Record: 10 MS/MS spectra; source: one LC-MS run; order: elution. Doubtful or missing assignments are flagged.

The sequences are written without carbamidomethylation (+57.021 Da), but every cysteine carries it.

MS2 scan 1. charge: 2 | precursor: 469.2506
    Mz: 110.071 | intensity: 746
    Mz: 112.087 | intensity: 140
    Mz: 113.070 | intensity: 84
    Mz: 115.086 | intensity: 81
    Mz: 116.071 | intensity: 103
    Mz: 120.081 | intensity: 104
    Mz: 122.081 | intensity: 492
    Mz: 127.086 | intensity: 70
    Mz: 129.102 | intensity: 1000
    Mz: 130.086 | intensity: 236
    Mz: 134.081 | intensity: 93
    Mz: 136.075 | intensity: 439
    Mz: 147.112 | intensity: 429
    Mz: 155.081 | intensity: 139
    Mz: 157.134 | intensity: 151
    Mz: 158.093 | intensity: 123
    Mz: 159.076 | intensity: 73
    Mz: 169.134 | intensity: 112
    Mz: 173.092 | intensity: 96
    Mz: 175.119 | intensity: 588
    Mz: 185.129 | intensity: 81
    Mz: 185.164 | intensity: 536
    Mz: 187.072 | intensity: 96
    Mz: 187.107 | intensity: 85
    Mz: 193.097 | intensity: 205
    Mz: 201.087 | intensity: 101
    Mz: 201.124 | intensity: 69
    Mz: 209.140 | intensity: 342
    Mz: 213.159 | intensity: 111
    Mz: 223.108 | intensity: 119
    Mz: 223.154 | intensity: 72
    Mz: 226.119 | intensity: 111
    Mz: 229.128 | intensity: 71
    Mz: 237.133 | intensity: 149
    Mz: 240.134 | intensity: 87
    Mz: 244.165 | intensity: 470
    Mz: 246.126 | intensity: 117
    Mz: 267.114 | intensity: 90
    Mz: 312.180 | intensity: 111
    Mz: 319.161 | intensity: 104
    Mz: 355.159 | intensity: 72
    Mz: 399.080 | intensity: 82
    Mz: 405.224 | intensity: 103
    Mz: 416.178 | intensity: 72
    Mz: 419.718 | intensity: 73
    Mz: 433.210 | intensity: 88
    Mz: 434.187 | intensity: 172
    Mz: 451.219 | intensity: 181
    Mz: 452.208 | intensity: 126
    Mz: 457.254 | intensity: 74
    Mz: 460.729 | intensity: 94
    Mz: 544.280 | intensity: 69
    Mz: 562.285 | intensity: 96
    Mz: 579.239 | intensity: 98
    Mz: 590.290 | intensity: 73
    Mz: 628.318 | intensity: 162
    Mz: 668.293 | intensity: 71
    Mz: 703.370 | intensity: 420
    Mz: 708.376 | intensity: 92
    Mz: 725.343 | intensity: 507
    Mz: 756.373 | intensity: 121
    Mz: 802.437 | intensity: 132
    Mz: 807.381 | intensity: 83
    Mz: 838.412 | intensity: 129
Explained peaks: no ion series assigned
Top candidate: no reliable match

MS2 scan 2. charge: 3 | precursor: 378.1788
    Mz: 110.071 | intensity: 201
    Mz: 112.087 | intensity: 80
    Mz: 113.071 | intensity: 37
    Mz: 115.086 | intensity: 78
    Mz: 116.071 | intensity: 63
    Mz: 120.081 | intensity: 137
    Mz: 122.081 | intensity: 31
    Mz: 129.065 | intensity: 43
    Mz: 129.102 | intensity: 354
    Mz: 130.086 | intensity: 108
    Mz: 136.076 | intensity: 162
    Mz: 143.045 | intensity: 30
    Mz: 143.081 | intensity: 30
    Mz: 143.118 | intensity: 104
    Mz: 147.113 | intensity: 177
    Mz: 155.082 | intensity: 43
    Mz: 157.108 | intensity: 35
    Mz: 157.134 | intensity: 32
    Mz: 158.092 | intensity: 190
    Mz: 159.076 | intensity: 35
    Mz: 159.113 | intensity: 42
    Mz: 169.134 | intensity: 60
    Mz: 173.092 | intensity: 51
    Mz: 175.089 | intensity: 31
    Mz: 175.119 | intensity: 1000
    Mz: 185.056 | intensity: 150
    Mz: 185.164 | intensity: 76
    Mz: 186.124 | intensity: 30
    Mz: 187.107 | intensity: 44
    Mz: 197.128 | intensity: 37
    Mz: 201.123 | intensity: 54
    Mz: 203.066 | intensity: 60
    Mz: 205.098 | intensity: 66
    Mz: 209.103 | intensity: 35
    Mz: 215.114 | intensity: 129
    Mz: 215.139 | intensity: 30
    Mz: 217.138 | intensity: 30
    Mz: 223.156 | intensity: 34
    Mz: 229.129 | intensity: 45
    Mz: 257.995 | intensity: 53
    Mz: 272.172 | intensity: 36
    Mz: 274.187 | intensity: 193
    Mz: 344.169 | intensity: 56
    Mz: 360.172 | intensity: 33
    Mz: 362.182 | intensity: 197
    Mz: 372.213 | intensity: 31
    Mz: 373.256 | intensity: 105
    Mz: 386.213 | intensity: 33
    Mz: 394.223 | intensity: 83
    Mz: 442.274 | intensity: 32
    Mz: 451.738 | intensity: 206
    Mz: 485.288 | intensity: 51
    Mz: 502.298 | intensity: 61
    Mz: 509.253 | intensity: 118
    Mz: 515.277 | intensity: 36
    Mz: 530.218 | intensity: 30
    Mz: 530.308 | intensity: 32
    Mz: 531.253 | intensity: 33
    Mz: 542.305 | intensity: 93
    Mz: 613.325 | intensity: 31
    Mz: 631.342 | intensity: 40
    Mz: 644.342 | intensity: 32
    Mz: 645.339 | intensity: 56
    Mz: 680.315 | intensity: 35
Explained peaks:
mz,ion
175.119,y1 +R
274.187,y2 +V
373.256,y3 +V
502.298,y4 +E
631.342,y5 +E
394.223,y6^2 +R
451.738,y7^2 +D
509.253,y8^2 +D
157.108,y1-H2O
158.092,y1-NH3
613.325,y5-H2O
203.066,a2
530.218,DREE internal
112.087,imm. R-NH3
Top candidate: DDDREEVVR
Reliability: 0.99

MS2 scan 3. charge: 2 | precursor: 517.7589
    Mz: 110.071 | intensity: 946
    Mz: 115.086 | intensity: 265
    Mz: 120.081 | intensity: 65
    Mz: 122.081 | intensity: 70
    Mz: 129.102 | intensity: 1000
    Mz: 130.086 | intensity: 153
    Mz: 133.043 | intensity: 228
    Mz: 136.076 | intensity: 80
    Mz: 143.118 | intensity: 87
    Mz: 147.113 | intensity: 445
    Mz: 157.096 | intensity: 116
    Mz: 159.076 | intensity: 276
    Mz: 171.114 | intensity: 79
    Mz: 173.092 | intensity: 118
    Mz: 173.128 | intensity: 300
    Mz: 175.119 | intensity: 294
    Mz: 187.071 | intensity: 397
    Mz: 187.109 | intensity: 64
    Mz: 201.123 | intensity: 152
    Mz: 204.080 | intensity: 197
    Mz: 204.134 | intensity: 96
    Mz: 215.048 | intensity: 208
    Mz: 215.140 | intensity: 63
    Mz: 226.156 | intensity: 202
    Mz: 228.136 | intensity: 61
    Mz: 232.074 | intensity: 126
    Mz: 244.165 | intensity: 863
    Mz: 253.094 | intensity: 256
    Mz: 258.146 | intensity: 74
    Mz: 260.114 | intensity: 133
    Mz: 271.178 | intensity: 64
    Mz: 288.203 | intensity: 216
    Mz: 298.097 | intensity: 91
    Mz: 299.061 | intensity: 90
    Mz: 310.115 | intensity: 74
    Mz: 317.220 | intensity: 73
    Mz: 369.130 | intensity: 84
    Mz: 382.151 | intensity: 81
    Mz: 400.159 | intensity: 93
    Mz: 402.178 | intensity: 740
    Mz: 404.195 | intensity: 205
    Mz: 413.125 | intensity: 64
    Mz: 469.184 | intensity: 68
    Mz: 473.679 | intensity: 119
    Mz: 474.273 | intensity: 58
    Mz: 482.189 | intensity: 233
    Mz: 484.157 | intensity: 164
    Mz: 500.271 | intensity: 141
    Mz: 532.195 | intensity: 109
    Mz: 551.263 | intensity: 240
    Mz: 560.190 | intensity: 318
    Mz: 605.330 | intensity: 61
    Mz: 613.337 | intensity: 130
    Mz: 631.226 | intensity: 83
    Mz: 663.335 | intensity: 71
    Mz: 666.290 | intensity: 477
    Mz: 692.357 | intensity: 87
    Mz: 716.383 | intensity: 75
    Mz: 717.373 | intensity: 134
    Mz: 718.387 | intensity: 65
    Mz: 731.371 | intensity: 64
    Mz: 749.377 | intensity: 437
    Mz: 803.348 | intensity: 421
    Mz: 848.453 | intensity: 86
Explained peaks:
mz,ion
147.113,y1 +K
204.134,y2 +G
317.220,y3 +L
605.330,y6 +SSN
692.357,y7 +S
749.377,y8 +G
848.453,y9 +V
187.071,b2 +DA
129.102,y1-H2O
130.086,y1-NH3
187.109,y2-NH3
731.371,y8-H2O
159.076,a2
258.146,a3
Top candidate: DAVGSSSNLGK
Reliability: 0.98

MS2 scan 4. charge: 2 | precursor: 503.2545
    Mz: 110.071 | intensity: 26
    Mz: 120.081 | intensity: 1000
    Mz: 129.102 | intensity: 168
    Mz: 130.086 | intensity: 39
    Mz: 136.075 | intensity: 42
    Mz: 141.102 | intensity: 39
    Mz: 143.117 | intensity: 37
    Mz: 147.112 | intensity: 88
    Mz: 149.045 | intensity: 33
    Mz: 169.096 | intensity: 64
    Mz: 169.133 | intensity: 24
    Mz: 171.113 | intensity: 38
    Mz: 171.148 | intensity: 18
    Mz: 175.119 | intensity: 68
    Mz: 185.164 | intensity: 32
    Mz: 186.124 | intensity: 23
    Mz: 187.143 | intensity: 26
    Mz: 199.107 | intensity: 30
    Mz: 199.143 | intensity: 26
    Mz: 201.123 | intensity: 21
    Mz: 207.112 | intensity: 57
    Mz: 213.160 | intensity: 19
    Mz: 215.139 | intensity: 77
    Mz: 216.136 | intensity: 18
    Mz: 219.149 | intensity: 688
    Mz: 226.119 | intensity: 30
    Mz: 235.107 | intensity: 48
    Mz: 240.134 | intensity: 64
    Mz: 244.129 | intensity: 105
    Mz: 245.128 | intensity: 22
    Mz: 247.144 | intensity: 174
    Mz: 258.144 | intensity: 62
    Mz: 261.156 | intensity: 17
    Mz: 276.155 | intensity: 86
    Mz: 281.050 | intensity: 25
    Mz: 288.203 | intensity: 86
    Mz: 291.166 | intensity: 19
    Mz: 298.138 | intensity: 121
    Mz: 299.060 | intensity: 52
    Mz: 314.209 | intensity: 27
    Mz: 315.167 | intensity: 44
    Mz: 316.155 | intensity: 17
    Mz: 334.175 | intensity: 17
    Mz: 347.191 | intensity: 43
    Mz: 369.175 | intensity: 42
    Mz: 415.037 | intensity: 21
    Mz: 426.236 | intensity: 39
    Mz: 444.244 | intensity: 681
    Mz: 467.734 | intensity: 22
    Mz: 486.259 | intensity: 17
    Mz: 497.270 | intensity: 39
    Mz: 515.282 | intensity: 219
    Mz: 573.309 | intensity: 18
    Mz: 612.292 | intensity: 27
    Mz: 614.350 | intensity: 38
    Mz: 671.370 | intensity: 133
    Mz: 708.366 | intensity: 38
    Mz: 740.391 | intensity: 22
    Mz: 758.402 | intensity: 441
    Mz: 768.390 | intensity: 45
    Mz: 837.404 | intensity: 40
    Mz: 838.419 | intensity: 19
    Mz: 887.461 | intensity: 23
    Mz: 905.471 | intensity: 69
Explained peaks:
mz,ion
175.119,y1 +R
288.203,y2 +I
708.366,y6
837.404,y7 +E
467.734,y8^2 +P
169.096,b2 +AP
298.138,b3 +E
141.102,a2
136.075,imm. Y
Top candidate: APEEGYAIR
Reliability: 0.55
Competing matches: anything else (0.45)

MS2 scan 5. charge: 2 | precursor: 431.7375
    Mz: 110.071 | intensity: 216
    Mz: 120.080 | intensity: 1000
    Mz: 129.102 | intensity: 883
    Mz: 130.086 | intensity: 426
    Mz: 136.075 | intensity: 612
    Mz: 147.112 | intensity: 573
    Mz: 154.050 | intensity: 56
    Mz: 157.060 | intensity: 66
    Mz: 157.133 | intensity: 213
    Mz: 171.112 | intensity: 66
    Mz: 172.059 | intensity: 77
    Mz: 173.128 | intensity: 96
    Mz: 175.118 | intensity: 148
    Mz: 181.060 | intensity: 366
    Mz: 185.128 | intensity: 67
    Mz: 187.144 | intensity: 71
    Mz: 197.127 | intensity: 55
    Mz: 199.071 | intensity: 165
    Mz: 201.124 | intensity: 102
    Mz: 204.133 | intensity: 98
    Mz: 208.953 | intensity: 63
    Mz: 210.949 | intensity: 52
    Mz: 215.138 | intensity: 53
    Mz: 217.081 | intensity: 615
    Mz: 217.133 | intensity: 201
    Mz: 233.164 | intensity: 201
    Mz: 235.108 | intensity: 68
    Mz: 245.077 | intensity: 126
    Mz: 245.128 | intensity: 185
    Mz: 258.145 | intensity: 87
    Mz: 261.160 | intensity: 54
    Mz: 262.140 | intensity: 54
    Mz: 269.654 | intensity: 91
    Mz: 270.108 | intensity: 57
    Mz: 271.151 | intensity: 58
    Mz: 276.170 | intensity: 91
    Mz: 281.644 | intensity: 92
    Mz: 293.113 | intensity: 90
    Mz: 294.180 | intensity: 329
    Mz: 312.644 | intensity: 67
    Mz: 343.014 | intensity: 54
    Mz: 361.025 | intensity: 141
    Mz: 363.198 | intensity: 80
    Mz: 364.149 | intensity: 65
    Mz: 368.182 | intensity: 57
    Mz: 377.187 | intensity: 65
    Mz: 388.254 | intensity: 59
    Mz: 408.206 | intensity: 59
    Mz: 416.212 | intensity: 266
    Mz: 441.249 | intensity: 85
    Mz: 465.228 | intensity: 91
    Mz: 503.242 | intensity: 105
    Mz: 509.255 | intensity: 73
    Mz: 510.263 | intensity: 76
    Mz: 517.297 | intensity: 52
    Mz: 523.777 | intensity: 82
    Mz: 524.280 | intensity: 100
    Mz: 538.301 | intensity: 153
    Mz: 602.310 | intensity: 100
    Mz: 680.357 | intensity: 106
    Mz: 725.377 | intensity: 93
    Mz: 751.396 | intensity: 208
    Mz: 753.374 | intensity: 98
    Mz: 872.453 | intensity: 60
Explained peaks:
mz,ion
147.112,y1 +K
262.140,y2 +D
416.212,y4 +PG
503.242,y5 +S
602.310,y6 +V
261.160,b2 +LF
129.102,y1-H2O
130.086,y1-NH3
233.164,a2
270.108,PGD internal
120.080,imm. F
Top candidate: LFVSPGDK
Reliability: 0.80
Competing matches: anything else (0.20)

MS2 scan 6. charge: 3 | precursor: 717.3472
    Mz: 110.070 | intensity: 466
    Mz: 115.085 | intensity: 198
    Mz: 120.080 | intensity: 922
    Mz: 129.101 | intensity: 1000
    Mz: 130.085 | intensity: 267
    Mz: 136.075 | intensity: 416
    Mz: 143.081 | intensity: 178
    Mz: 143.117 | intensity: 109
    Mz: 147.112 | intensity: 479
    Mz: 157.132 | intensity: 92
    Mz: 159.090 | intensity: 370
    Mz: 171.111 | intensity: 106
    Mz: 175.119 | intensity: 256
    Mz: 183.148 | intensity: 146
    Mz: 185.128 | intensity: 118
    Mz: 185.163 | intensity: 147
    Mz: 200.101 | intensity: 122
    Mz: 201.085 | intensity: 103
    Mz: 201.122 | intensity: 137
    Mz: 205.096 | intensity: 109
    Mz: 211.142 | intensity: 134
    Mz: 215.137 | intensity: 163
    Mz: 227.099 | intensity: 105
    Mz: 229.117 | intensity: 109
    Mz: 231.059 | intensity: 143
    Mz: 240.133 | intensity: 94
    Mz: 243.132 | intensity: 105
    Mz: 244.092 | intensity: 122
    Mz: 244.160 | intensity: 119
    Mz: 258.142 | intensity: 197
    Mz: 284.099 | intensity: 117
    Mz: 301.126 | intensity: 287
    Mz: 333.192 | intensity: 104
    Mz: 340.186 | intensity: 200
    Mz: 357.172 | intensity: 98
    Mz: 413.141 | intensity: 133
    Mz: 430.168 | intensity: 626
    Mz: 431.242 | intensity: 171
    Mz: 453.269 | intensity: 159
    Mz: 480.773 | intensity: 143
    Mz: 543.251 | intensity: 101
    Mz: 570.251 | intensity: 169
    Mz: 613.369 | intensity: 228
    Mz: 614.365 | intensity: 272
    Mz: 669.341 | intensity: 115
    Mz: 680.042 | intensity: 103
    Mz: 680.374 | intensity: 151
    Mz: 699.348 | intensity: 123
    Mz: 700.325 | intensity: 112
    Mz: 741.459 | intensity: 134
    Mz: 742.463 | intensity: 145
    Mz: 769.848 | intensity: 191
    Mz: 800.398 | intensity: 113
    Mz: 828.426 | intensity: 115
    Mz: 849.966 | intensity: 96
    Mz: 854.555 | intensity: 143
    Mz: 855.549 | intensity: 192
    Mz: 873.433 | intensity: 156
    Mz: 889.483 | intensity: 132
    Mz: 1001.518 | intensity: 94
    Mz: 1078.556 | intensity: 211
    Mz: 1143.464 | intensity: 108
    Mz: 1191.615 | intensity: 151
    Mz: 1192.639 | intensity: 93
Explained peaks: no ion series assigned
Top candidate: unidentified

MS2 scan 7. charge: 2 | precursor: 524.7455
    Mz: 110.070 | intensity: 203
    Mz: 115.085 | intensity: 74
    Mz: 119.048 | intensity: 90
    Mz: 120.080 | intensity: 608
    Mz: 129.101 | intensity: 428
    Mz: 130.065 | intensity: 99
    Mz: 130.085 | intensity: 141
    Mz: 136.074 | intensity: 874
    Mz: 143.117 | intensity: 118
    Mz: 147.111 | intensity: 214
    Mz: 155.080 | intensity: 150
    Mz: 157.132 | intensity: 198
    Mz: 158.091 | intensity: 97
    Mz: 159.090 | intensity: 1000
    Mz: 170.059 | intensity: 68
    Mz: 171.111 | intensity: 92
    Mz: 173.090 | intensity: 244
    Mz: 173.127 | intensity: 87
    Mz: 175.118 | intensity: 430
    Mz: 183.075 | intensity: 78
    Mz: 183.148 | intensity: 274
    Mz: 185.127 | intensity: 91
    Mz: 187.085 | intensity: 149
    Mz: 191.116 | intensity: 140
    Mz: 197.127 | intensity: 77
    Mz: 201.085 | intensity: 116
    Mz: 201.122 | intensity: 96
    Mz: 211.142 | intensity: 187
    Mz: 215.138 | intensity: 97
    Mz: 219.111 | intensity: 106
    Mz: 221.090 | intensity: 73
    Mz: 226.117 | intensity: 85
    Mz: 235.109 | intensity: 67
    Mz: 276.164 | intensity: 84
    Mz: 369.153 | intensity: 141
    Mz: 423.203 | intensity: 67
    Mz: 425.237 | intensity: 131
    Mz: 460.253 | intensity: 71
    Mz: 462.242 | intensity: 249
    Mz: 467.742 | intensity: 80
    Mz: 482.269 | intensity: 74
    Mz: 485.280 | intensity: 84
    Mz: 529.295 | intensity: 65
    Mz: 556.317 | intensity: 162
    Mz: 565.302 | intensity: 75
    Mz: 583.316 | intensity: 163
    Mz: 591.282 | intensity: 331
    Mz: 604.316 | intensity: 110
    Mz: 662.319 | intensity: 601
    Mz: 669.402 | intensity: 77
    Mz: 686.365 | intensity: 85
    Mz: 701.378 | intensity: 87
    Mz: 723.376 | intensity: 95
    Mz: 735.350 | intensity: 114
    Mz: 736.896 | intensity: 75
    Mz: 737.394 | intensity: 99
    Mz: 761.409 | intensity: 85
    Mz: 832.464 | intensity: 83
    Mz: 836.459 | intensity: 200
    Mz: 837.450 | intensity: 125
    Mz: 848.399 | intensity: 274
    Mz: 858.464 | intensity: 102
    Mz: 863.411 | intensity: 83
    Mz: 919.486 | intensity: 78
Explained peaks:
mz,ion
175.118,y1 +R
276.164,y2 +T
462.242,y3 +W
591.282,y4 +E
662.319,y5 +A
848.399,y6 +W
201.085,b2 +EA
158.091,y1-NH3
183.075,b2-H2O
369.153,b3-H2O
173.090,a2
159.090,imm. W
Top candidate: EAWAEWTR
Reliability: 0.98

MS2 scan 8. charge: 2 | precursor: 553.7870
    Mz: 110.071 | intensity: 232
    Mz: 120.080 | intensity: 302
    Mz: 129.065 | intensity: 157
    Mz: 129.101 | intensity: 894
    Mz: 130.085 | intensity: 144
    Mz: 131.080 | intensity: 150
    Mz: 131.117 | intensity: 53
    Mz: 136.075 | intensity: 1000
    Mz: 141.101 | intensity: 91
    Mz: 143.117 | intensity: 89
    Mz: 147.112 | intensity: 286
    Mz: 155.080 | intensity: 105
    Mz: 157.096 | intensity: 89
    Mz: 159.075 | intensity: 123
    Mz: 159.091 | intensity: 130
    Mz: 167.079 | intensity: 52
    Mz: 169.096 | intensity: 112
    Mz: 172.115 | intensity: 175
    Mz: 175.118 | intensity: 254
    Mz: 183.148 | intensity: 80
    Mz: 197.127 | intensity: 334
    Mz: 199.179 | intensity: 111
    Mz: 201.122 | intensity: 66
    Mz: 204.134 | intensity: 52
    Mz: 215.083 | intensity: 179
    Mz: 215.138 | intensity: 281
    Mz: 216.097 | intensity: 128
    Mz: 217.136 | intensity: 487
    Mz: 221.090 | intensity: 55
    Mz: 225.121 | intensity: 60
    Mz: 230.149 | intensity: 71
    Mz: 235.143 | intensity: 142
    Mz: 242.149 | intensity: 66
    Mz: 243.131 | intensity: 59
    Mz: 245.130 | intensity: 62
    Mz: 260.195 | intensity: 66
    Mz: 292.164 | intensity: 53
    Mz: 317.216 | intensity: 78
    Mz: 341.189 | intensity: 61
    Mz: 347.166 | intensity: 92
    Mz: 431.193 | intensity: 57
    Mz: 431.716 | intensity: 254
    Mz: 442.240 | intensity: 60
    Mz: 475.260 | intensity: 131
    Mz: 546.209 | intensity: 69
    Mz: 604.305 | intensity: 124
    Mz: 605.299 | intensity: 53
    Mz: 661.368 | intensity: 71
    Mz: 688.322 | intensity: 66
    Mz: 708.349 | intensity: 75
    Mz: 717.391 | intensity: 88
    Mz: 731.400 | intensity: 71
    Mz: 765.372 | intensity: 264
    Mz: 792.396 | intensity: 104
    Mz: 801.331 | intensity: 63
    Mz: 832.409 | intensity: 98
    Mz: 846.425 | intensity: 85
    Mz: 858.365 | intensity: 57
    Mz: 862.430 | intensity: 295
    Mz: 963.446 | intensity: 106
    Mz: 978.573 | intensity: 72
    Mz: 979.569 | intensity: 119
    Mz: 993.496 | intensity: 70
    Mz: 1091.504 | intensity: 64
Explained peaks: no ion series assigned
Top candidate: no peptide assigned

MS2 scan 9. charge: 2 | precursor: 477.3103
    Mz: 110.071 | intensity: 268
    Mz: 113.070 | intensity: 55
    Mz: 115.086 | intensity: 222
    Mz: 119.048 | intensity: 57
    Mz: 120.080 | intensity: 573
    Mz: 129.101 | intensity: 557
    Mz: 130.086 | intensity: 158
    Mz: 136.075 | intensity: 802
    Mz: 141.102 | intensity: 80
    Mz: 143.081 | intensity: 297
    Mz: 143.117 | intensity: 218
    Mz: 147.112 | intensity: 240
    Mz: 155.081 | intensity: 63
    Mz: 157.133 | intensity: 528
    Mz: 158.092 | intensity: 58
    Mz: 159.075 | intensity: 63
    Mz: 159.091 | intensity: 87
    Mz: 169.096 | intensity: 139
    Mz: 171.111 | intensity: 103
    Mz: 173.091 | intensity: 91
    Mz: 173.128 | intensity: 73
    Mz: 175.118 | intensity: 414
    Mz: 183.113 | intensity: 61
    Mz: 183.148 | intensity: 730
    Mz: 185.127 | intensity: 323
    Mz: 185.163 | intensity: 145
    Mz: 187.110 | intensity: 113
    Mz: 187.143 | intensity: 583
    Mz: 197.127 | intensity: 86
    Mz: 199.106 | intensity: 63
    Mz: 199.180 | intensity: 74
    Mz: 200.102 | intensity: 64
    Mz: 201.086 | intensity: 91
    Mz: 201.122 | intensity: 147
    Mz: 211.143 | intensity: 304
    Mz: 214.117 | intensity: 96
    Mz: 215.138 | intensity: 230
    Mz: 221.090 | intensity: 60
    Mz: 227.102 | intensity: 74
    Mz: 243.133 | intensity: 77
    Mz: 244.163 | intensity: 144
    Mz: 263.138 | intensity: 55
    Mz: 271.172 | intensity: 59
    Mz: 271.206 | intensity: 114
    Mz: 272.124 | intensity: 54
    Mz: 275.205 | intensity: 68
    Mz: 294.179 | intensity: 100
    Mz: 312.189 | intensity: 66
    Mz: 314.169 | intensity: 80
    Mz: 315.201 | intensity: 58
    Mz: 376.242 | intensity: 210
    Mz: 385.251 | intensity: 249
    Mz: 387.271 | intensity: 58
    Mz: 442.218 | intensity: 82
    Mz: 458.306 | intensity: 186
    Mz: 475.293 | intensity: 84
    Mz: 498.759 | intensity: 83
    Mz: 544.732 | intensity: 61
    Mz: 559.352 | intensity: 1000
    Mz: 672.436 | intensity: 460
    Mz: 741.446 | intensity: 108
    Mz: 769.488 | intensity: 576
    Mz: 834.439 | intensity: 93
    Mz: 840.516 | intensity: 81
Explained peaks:
mz,ion
175.118,y1 +R
387.271,y3 +VI
458.306,y4 +A
559.352,y5 +T
672.436,y6 +L
769.488,y7 +P
385.251,y7^2
185.127,b2 +LA
158.092,y1-NH3
271.172,y2-NH3
376.242,y7-H2O^2
157.133,a2
294.179,PLT-H2O internal
312.189,PLT internal
Top candidate: LAPLTAVIR
Reliability: 0.85
Competing matches: IAPLTAVIR (0.15)
These differ only by I and L, which have the same mass.

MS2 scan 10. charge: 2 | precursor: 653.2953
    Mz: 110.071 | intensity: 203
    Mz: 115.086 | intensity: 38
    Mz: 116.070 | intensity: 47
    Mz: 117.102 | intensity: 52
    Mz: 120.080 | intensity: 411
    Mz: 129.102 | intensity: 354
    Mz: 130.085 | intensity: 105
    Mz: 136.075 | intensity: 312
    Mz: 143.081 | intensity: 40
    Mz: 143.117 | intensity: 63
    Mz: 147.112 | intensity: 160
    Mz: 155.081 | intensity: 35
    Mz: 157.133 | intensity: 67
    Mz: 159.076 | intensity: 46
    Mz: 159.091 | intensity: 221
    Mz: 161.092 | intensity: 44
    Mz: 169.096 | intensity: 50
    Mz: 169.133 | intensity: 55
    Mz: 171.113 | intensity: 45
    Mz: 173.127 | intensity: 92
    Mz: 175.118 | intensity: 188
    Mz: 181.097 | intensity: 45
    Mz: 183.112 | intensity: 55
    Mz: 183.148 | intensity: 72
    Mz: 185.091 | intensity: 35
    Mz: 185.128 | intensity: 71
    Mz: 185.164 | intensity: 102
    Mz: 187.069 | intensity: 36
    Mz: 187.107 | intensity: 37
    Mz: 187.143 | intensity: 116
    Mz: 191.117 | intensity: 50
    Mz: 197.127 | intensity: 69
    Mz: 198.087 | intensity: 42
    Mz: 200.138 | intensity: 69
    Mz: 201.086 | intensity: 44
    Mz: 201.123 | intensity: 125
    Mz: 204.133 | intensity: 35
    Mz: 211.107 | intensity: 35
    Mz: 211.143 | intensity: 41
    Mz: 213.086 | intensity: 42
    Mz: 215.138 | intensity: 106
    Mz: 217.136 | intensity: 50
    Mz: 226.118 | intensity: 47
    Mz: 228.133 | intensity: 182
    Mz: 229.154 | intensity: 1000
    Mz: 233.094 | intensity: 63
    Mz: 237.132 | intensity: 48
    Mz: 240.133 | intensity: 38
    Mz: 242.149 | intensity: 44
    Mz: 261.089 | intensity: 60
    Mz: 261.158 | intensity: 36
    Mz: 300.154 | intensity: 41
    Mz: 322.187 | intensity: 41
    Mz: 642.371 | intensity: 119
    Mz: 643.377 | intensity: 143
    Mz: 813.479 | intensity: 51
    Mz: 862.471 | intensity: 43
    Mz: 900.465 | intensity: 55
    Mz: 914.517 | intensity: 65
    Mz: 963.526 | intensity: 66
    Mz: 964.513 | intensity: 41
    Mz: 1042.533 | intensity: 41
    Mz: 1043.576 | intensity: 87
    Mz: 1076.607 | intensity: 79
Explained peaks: no ion series assigned
Top candidate: no confident match

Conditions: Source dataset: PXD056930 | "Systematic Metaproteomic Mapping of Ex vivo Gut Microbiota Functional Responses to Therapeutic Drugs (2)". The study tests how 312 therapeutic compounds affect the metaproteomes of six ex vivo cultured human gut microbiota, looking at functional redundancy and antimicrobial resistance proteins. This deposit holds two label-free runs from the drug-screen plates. Conditions of this sample: organism: human gut metagenome; material: feces (ex vivo cultured gut microbiota). The sample was digested using trypsin. Fragmentation by HCD; spectra measured on Orbitrap Exploris 480.